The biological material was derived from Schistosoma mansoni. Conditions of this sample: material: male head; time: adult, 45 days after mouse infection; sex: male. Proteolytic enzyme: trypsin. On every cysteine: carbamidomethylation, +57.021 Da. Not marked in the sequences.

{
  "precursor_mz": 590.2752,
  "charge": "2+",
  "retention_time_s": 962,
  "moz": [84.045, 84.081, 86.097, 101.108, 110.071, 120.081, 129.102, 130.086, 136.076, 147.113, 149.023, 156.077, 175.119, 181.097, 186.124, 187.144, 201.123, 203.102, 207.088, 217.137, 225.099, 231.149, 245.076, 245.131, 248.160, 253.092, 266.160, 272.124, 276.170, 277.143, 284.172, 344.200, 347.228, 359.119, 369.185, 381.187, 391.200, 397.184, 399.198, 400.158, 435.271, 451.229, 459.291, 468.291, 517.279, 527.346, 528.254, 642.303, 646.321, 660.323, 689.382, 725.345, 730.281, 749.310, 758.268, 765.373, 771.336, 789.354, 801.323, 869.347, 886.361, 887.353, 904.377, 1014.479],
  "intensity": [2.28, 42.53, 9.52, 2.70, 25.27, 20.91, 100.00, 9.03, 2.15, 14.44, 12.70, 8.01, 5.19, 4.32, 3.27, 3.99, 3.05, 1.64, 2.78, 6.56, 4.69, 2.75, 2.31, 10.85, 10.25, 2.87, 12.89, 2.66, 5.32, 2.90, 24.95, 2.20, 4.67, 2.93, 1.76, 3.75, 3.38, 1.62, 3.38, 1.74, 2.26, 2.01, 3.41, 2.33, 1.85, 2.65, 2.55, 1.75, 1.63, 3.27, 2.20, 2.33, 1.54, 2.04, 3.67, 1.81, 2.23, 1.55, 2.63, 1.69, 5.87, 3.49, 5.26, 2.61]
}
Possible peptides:
- FKDENFN(+0.98)HK - 0.90
- FKDEN(+0.98)FNHK - 0.05
Modifications: deamidation on N7; Monoisotopic mass: 1178.5356 Da; Precursor error: +0.2 ppm; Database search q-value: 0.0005; Protein match: Peptidyl-prolyl cis-trans isomerase (Q26565); Species: Schistosoma mansoni; Precursor neutral mass: 1178.536 Da
Explained peaks (top candidate): 147.113 y(1) +K; 284.172 y(2) +H; 399.198 y(3) +N(+0.98); 789.354 y(6) +ENF; 904.377 y(7) +D; 276.170 b(2) +FK; 391.200 b(3) +D; 129.102 y(1)-H2O; 130.086 y(1)-NH3; 266.160 y(2)-H2O; 381.187 y(3)-H2O; 528.254 y(4)-H2O; 771.336 y(6)-H2O; 886.361 y(7)-H2O; 887.353 y(7)-NH3; 359.119 internal DEN; 400.158 internal FN(+0.98)H; 84.045 imm(E-H2O); 84.081 imm(K-NH3); 101.108 imm(K); 110.071 imm(H); 120.081 imm(F)